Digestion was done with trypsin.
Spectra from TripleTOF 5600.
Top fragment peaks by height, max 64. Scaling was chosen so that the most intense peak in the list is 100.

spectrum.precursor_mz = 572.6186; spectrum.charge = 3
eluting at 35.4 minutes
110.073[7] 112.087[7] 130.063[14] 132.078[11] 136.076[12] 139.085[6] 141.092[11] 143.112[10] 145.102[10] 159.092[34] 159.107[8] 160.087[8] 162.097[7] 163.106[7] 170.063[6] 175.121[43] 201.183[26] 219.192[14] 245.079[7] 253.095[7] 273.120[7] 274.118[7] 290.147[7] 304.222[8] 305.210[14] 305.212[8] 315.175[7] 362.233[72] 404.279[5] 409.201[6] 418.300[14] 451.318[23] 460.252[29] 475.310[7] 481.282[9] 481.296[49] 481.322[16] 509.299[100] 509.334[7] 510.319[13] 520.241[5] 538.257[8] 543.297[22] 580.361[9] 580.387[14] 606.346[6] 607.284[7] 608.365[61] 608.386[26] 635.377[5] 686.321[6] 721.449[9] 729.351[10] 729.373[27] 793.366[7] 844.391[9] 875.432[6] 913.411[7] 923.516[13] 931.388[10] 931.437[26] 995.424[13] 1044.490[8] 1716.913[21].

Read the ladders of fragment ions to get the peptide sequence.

Neutral precursor mass: 1714.834 Da, from m/z 572.6186 at charge 3+.

The y ladder begins at 19.018 (water plus a proton) and is read from the C-terminus:
y1 175.121: +156.103 = R
y2 290.147: +115.026 = D
y4 460.252: +170.105 = tentatively A + V, or G + L/I, order unknown
y5 607.284: +147.032 = M(+15.99)
y6 793.366: +186.082 = W
y8 995.424: +202.058 = tentatively A + M, or D + S, order unknown
Step from the last y ion to MH+: 720.42 = a gap, not read here

b-ion ladder, read starting at the N-terminus, from a single proton (1.007):
b1 362.233: +361.226 = G with the terminal +304.21
b2 509.299: +147.066 = F
b3 608.365: +99.066 = V
b4 721.449: +113.084 = L/I
b6 923.516: +202.067 = tentatively A + M, or D + S, order unknown

So far the sequence reads (+304.21)-GFVL<202.067>WM(+15.99)<170.105>DR, with masses in place of the unread parts. Mass does not tell L from I, so L stands for either.

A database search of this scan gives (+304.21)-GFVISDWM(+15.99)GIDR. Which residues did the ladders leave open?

202.067: SD, 202.059 by calculation
170.105: GI, 170.106 by calculation
Its calculated mass is 1714.866 Da, and the precursor gives 1714.834.

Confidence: 99%
Identified fragments: y1 = 175.121, y2 = 290.147, y4 = 460.252, y5 = 607.284, y6 = 793.366, y8 = 995.424, b1 = 362.233, b2 = 509.299, b3 = 608.365, b4 = 721.449, b6 = 923.516, y2-NH3 = 273.120, y7-CH4SO = 844.391, a3 = 580.387, Imm-R-NH3 = 112.087, Imm-W = 159.092, cleaved tag = 305.212